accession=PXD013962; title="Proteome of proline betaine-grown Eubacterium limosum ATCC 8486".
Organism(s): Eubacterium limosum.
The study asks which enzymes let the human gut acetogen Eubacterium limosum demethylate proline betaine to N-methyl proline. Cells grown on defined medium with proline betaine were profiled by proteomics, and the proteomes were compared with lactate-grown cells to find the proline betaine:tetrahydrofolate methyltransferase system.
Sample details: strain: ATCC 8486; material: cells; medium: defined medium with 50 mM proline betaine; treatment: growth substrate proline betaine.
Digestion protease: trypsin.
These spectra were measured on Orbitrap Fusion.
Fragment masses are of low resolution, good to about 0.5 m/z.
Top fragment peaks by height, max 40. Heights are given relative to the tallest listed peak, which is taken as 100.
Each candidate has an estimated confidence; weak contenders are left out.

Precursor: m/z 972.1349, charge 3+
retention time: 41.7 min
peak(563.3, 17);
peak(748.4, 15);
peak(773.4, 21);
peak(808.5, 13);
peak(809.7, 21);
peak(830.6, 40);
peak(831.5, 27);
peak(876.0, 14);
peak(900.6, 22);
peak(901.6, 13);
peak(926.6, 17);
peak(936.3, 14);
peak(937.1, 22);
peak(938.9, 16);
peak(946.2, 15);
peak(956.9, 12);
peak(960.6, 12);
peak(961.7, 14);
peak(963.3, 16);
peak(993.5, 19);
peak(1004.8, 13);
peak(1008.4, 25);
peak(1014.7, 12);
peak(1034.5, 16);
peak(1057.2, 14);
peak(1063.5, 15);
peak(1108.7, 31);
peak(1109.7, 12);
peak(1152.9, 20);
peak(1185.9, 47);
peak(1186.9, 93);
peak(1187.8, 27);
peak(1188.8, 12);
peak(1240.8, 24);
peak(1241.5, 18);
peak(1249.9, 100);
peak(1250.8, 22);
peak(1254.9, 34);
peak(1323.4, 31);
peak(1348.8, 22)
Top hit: GIVFPGSEIYDGLANSWDYGPIGVEMK
Estimated probability: 90%
PTMs: none | Precursor mass error: -2.3 ppm | Explained intensity: 53% | Cleavages seen: 12 of 26 | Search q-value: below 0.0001 | Species: Eubacterium limosum | Precursor neutral mass: 2913.383 Da | Order taken from the database: G1-V3, P5-I9, D11-L13, N15-W17, P21-I22, G23-V24, E25-K27
Peak labels: {"1249.9": "y23^2", "830.6": "y8", "1254.9": "b24^2", "1108.7": "y10", "1323.4": "y24^2", "831.5": "y8 13C", "1008.4": "y18^2", "1240.8": "y23-H2O^2", "900.6": "b9", "1348.8": "b13", "773.4": "y7", "993.5": "y9", "563.3": "y5", "926.6": "y17^2", "748.4": "y13^2", "1063.5": "b10", "961.7": "b18^2", "901.6": "b9 13C", "1109.7": "y10 13C"}